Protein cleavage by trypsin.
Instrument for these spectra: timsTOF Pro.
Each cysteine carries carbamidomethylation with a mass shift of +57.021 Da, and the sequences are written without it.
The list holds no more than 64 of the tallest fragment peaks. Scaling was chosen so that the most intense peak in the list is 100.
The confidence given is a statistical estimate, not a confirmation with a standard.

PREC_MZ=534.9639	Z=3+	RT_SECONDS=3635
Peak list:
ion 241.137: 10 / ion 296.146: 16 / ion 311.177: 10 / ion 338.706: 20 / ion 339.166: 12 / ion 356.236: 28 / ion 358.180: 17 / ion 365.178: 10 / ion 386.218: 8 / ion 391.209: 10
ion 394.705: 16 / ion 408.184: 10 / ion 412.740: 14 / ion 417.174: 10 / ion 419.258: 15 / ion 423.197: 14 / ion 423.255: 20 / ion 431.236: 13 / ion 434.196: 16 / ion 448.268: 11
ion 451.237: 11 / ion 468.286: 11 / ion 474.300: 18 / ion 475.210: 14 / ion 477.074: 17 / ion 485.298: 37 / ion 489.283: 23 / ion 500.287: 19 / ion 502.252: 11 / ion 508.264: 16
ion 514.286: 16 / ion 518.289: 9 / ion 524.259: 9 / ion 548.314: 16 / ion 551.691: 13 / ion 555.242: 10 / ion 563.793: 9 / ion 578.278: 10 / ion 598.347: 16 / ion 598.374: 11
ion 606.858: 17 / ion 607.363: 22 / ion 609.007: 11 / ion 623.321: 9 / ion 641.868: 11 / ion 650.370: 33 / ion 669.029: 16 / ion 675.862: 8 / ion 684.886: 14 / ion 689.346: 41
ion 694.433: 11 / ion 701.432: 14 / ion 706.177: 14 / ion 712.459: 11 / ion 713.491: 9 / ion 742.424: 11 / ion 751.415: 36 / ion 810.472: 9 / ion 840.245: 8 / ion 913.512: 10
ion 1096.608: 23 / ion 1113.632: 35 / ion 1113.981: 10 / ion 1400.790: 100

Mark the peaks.
y4 485.298
y5 +L 598.374
y6++ +L 356.236
y8 +SD 913.512
y10 +SI 1113.632
y11++ +V 606.858
y12++ +S 650.370
y13 +T 1400.790
y14++ +T 751.415
y6-NH3 694.433
y8-H2O++ 448.268
y10-NH3 1096.608
y10-H2O++ 548.314
y11-NH3++ 598.347
y12-NH3++ 641.868
y14-H2O++ 742.424
y11++ isotope 607.363

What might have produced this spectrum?
#1 TTTSVSISDLLPGRR, secure, 99%

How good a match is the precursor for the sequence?
The error is -2.4 ppm relative to the theoretical m/z of 534.9652.

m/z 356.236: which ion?
That's y6++ at m/z 356.236, in other words the last 6 residues (LLPGRR), charge 2+.